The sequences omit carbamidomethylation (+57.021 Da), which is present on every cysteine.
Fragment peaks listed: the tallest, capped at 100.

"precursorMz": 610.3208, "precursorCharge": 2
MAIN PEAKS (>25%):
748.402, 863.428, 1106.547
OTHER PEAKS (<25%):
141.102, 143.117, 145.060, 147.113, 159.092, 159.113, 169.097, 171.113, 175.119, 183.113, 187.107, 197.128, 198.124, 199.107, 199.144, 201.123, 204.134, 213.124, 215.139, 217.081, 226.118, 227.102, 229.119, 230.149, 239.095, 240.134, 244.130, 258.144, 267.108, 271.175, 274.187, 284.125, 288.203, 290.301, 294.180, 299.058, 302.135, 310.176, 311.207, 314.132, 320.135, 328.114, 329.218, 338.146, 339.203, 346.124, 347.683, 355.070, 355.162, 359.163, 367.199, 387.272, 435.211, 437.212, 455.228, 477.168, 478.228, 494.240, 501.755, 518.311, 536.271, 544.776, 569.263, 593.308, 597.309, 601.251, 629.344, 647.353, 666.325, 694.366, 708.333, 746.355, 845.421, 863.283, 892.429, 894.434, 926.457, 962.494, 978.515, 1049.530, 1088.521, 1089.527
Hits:
#1 LGSVDTEMVIR (confidence 99%)
Chemical formula: C51H90N14O18S | Explained intensity: 74% | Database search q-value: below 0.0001 | Order not fixed by the main ion series: none
What each peak is: y1 (175.12), y2 (288.20), y3 (387.27), y4 (518.31), y5 (647.35), y6 (748.40), y7 (863.43), y8 (962.49), y9 (1049.53), y10 (1106.55), b2 (171.11), b3 (258.14), y2-NH3 (271.18), y5-H2O (629.34), y7-H2O (845.42), y10-NH3 (1089.53), y10-H2O++ (544.78), b3-H2O (240.13), b4-H2O (339.20), a2 (143.12), a3 (230.15), internal GS (145.06), internal SV-CO (159.11), internal SV-H2O (169.10), internal SV (187.11), internal DT (217.08), internal GSV-H2O (226.12), internal GSV (244.13), internal SVD-H2O (284.13), internal SVD (302.14), internal DTE-H2O (328.11), internal DTE (346.12), internal DTEM (477.17)
Further peaks fit a co-eluting peptide: HEAVGVDLDPEPMAYGK/3 at m/z 609.96, with y1 (147.11), y2 (204.13), b2 (267.11), b3 (338.15), y3 (367.20), b4 (437.21), y6 (666.33), b7 (708.33)

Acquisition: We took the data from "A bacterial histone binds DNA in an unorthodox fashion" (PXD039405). The sample: organism: Bdellovibrio bacteriovorus; material: cells; extract: whole cell extract; method: Q Exactive, HCD, 120 min gradient. Protease used: trypsin. Fragmentation | HCD.